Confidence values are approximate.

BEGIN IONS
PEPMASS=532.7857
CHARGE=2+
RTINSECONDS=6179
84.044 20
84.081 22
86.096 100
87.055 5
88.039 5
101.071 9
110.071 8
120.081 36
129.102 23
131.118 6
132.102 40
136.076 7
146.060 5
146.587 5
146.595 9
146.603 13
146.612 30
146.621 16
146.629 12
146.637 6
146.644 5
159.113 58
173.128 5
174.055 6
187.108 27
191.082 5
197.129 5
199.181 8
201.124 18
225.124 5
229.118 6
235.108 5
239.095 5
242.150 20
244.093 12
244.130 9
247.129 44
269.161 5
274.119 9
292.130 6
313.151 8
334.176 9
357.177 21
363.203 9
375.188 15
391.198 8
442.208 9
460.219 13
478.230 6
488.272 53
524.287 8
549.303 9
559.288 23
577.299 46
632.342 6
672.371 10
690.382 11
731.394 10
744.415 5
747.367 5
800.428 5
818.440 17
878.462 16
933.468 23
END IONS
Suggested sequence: SVFSGVLQDI (prob. 0.99)
Mods: none
Error: +1.8 ppm
Bonds covered: 7 of 9
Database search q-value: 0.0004
Protein's organism: Homo sapiens
Residues whose order the peaks leave open: S1-V2, S4-G5
Peak annotations: imm. Q-NH3 = 84.044 | imm. L/I = 86.096 | imm. D = 88.039 | imm. Q = 101.071 | imm. F = 120.081 | y1 = 132.102 | a2 = 159.113 | b2 = 187.108 | y2-H2O = 229.118 | int(FS) = 235.108 | int(LQ) = 242.150 | int(QD) = 244.093 | int(SGV) = 244.130 | y2 = 247.129 | int(FSG-H2O) = 274.119 | int(FSG) = 292.130 | b3 = 334.176 | y3-H2O = 357.177 | y3 = 375.188 | int(VFSG) = 391.198 | b5-H2O = 460.219 | b5 = 478.230 | y4 = 488.272 | a6 = 549.303 | b6-H2O = 559.288 | b6 = 577.299 | b7-H2O = 672.371 | b7 = 690.382 | y7 = 731.394 | b8-H2O = 800.428 | b8 = 818.440 | y8 = 878.462 | b9 = 933.468

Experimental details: The origin of the sample is Homo sapiens. Sample conditions: run type: fraction series; strain: SK-N-MC expressing HLA-A*02:01; material: cells; health: Ewing sarcoma; treatment: interferon gamma; dose: 100 IU/mL; time: 24 h; extract: HLA class I peptides (bb7.2 immunoprecipitation); fraction: 7. Digestion protocol: none (no protease). Instrument: Orbitrap Fusion; fragmentation: HCD.